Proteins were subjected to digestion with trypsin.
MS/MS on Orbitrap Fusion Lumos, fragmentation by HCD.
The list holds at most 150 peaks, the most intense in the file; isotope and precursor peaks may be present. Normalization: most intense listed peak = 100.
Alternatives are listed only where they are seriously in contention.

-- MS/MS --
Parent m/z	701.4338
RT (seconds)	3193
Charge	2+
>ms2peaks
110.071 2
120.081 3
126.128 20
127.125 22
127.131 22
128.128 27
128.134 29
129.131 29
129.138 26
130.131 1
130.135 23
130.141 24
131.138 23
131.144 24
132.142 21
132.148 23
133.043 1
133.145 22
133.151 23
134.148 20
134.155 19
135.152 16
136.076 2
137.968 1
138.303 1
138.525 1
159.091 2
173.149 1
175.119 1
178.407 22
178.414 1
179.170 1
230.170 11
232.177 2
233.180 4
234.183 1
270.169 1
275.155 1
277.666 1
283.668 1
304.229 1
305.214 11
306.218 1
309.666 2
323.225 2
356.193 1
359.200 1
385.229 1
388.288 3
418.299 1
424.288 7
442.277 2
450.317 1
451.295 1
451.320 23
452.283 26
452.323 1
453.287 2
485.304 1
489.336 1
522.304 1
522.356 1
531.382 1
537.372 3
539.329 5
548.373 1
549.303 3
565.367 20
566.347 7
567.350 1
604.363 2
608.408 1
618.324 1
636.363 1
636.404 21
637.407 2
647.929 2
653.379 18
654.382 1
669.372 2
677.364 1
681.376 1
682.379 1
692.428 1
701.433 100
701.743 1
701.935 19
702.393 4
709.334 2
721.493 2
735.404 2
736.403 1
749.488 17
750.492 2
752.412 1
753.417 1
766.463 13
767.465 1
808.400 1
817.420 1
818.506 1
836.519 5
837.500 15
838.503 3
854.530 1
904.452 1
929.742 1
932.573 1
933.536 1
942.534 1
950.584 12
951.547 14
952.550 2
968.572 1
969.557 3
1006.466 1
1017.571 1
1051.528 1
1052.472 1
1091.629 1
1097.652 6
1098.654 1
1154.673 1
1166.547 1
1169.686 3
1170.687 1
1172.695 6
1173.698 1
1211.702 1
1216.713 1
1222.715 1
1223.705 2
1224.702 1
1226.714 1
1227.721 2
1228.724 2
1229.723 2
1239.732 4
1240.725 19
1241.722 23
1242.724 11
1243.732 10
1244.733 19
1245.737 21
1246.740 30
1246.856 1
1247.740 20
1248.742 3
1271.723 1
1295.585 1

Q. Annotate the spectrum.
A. 451.320 (y1+ +K(tmtpro)), 566.347 (y2+ +D), 653.379 (y3+ +S), 766.463 (y4+ +L), 837.500 (y5+ +A), 950.584 (y6+ +I), 452.283 (b1+ +(tmtpro)-F), 565.367 (b2+ +I), 636.404 (b3+ +A), 749.488 (b4+ +L), 836.519 (b5+ +S), 951.547 (b6+ +D), 932.573 (y6-H2O+), 818.506 (b5-H2O+), 933.536 (b6-H2O+), 424.288 (a1+), 537.372 (a2+), 608.408 (a3+), 721.493 (a4+), 692.428 (p-H2O++), 701.433 (p++), 120.081 (immonium F), 305.214 (cleaved tag), 126.128 (tag reporter), 127.125 (tag reporter), 127.131 (tag reporter), 128.128 (tag reporter), 128.134 (tag reporter), 129.131 (tag reporter), 129.138 (tag reporter), 130.131 (tag reporter), 130.135 (tag reporter), 130.141 (tag reporter), 131.138 (tag reporter), 131.144 (tag reporter), 132.142 (tag reporter), 132.148 (tag reporter), 133.145 (tag reporter), 133.151 (tag reporter), 134.148 (tag reporter), 134.155 (tag reporter), 135.152 (tag reporter), 306.218 (cleaved tag isotope), 452.323 (y1+ isotope), 453.287 (b1+ isotope), 567.350 (y2+ isotope), 637.407 (b3+ isotope), 654.382 (y3+ isotope), 701.935 (p++ isotope), 750.492 (b4+ isotope), 767.465 (y4+ isotope), 838.503 (y5+ isotope), 952.550 (b6+ isotope)

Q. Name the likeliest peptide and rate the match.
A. (tmtpro)-FIALSDK(tmtpro) (99%)

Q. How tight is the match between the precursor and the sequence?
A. The calculated m/z is 701.4335, so the error is +0.4 ppm.

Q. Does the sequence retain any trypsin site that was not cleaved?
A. Missed cleavages: none.

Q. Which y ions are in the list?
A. y1, y2, y3, y4, y5 and y6.

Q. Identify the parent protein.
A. NAD-dependent protein deacetylase sirtuin-1 (SIRT1, Q96EB6), residues 329 to 335.